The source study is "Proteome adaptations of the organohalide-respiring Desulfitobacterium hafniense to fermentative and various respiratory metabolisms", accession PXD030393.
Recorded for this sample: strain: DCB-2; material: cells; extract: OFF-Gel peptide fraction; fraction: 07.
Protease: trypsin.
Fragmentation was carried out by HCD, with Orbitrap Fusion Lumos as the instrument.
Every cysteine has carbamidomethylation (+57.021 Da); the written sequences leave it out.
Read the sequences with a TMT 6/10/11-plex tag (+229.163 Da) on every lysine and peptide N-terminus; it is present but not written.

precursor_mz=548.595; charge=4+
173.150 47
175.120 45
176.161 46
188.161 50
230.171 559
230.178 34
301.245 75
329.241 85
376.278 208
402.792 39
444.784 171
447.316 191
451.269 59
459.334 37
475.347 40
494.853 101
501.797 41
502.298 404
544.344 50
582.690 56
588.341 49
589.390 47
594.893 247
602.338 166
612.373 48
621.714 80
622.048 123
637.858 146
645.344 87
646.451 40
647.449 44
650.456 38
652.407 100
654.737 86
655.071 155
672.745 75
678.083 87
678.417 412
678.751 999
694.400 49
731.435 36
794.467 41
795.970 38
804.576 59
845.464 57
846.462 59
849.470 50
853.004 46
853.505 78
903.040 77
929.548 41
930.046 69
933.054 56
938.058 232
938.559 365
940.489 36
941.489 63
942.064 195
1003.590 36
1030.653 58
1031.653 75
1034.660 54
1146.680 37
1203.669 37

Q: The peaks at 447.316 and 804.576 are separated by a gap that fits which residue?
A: A difference of 357.260 is observed; it matches lysine (K) with a TMT 6/10/11-plex tag, residue mass 357.258.

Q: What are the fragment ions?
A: 376.278 (y1 +K) | 447.316 (y2 +A) | 804.576 (y3 +K) | 402.792 (y3++) | 459.334 (y4++ +I) | 494.853 (y5++ +A) | 594.893 (y7++ +AE) | 652.407 (y8++ +D) | 621.714 (y11+++ +SKD) | 329.241 (b1 +V) | 444.784 (b4++ +SKD) | 1003.590 (b5 +D) | 502.298 (b5++) | 1203.669 (b7 +AE) | 602.338 (b7++) | 637.858 (b8++ +A) | 694.400 (b9++ +I) | 301.245 (a1) | 544.344 (precursor-NH3++++) | 230.171 (intact tag) | 622.048 (y11+++ M+1)

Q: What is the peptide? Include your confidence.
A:
  VSKDDAEAIKAK	confident

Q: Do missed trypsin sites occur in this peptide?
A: Missed cleavage count: 2; located after K3 and K10.